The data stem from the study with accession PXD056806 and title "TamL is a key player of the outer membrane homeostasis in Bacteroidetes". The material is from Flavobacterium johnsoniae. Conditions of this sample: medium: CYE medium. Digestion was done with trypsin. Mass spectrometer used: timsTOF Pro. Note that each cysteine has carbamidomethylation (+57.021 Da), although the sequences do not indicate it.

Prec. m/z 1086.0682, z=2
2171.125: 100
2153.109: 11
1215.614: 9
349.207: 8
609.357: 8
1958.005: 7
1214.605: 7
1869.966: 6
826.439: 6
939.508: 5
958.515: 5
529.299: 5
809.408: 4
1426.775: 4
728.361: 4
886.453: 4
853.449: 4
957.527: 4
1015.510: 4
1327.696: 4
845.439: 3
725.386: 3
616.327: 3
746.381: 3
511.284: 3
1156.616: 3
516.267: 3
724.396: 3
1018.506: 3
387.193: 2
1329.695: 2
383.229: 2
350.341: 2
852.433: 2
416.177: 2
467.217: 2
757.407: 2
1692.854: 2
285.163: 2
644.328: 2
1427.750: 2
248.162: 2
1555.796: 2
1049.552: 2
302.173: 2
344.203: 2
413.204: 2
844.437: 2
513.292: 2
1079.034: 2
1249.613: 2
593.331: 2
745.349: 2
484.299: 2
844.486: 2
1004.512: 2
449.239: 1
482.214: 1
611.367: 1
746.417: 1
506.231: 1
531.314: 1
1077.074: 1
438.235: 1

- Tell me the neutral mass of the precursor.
  2170.122 Da = 2 × (m/z − 1.00728).

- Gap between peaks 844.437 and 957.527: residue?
  The match is leucine or isoleucine (L/I): gap 113.090, residue mass 113.084.

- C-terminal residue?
  That is lysine (K).

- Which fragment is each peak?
  y(2) 248.162; b(3) 302.173; y(3) 349.207; b(4)-18 383.229; b(5)-18 511.284; b(5) 529.299; y(5) 609.357; b(6) 616.327; y(6) 724.396; b(8)-18 826.439; b(8) 844.437; y(7) 852.433; b(9)-18 939.508; b(9) 957.527; y(8) 1015.510; prec-18^2 1077.074; b(11) 1156.616; y(10) 1214.605; y(10) 13C 1215.614; y(11) 1327.696; y(12) 1426.775; y(13) 1555.796; y(16) 1869.966; prec 2171.125

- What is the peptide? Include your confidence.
  TLSVQSEVLQAYQDFITTK (0.99)

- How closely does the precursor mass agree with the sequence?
  The calculated m/z comes out at 1086.0652, for an error of +2.8 ppm.

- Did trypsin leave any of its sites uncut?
  No missed sites.

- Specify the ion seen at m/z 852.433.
  The identity of the m/z 852.433 peak is y(7): the last 7 residues (QDFITTK), charge 1+.

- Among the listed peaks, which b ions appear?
  b3, b5, b6, b8, b9 and b11.